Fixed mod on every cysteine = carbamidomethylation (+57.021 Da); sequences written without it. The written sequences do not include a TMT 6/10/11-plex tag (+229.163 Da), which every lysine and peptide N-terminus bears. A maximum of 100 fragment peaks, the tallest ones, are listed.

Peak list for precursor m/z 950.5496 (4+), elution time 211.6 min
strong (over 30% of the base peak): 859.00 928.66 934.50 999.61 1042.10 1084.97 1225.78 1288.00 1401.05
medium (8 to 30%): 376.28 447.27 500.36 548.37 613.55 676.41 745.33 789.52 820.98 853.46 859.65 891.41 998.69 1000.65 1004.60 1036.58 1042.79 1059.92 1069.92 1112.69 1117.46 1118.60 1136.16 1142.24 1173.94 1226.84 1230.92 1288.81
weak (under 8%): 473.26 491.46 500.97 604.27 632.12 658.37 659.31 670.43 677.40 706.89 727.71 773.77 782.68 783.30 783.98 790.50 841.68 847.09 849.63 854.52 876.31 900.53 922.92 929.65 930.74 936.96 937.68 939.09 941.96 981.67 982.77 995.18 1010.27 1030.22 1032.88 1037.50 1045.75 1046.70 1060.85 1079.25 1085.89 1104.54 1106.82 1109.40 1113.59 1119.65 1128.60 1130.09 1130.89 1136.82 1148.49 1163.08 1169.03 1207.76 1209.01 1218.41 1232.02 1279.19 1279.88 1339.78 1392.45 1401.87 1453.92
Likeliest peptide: IAIQHLDKISDNVLVDINNPEPLIQTAK (prob. 99%)
Monoisotopic mass: 3798.1864 Da; Intensity explained: 67%; Bond coverage: 13 of 27; Measured neutral mass: 3798.169 Da
Annotated peaks: 934.50 b21^3+ | 859.00 b19^3+ | 1042.10 b24^3+ | 1288.00 b19^2+ | 999.61 y7 | 1401.05 b21^2+ | 1084.97 b25^3+ | 1225.78 y9 | 820.98 b18^3+ | 1118.60 b26^3+ | 613.55 y9^2+ | 676.41 y4 | 1004.60 b23^3+ | 1142.24 b27^3+ | 745.33 b16^3+ | 1059.92 b15^2+ | 1173.94 b17^2+ | 1230.92 b18^2+ | 1000.65 y7 isotope | 500.36 y7^2+ | 1226.84 y9 isotope | 548.37 y3 | 1117.46 b16^2+ | 891.41 y14^2+ or b20^3+ | 447.27 y2 | 376.28 y1 | 789.52 y5 | 1128.60 y8 | 1010.27 b14^2+ | 790.50 y5 isotope | 677.40 y4 isotope | 658.37 y4-H2O | 1339.78 y10 | 1207.76 y9-H2O | 1453.92 y11

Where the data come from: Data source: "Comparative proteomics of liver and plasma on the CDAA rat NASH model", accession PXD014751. The sample was taken from Rattus norvegicus. Recorded for this sample: strain: Han Wistar (RjHan:WI); time: 12 weeks on diet; diet: CDAA and CSAA animals mixed in one TMT plex. Enzyme used for proteolysis: trypsin. Spectra from Orbitrap Fusion Lumos, fragmentation method CID. Expect fragment mass errors of up to 0.5 m/z.